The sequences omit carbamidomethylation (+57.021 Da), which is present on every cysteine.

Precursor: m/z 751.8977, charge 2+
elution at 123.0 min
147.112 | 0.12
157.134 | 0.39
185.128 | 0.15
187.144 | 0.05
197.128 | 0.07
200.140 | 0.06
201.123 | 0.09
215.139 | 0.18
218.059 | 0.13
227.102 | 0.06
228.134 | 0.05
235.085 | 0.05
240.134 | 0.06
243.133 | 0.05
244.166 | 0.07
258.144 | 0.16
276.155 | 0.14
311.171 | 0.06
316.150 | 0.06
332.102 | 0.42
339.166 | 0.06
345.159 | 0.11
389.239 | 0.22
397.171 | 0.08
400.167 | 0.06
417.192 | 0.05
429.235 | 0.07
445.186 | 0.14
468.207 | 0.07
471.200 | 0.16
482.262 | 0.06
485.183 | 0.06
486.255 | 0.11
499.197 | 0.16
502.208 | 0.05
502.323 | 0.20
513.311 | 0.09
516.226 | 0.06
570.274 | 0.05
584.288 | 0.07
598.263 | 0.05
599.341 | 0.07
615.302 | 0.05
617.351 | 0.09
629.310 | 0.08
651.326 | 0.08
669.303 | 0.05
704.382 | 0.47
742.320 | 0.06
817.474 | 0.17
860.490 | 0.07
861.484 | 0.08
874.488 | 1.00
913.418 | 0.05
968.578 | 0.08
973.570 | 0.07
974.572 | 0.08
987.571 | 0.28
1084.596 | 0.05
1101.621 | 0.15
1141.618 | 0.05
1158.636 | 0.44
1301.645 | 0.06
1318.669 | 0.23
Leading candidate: ALCGNLGISDLLEK
Match confidence: 99%
Lower-ranked matches: none close
Modified residues: only the fixed ones
Precursor error: -0.1 ppm
Bonds covered: 12 of 13
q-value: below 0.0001
Species: Bdellovibrio bacteriovorus
Precursor neutral mass: 1501.781 Da
Explained peaks:
147.112 | 0.12 y1
157.134 | 0.39 a2
185.128 | 0.15 b2
187.144 | 0.05 ?
197.128 | 0.07 ?
200.140 | 0.06 internal NL-CO
201.123 | 0.09 internal IS
215.139 | 0.18 internal LE-CO
218.059 | 0.13 internal CG
227.102 | 0.06 ?
228.134 | 0.05 internal NL
235.085 | 0.05 ?
240.134 | 0.06 ?
243.133 | 0.05 internal LE
244.166 | 0.07 ?
258.144 | 0.16 y2-H2O
276.155 | 0.14 y2
311.171 | 0.06 ?
316.150 | 0.06 internal ISD
332.102 | 0.42 internal CGN
339.166 | 0.06 ?
345.159 | 0.11 b3
389.239 | 0.22 y3
397.171 | 0.08 ?
400.167 | 0.06 ?
417.192 | 0.05 ?
429.235 | 0.07 y8-NH3++
445.186 | 0.14 internal LCGN
468.207 | 0.07 ?
471.200 | 0.16 ?
482.262 | 0.06 ?
485.183 | 0.06 ?
486.255 | 0.11 ?
499.197 | 0.16 b5-NH3
502.208 | 0.05 ?
502.323 | 0.20 y4
513.311 | 0.09 ?
516.226 | 0.06 b5
570.274 | 0.05 ?
584.288 | 0.07 ?
598.263 | 0.05 ?
599.341 | 0.07 y5-H2O
615.302 | 0.05 ?
617.351 | 0.09 y5
629.310 | 0.08 b6
651.326 | 0.08 y12-NH3++
669.303 | 0.05 b7-NH3
704.382 | 0.47 y6
742.320 | 0.06 ?
817.474 | 0.17 y7
860.490 | 0.07 ?
861.484 | 0.08 ?
874.488 | 1.00 y8
913.418 | 0.05 ?
968.578 | 0.08 ?
973.570 | 0.07 ?
974.572 | 0.08 ?
987.571 | 0.28 y9
1084.596 | 0.05 y10-NH3
1101.621 | 0.15 y10
1141.618 | 0.05 y11-NH3
1158.636 | 0.44 y11
1301.645 | 0.06 y12-NH3
1318.669 | 0.23 y12

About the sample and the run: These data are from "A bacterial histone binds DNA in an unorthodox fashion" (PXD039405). Conditions of this sample: organism: Bdellovibrio bacteriovorus; material: cells; extract: whole cell extract; method: Q Exactive, HCD, 120 min gradient. Cleaved with trypsin. Acquired with HCD fragmentation.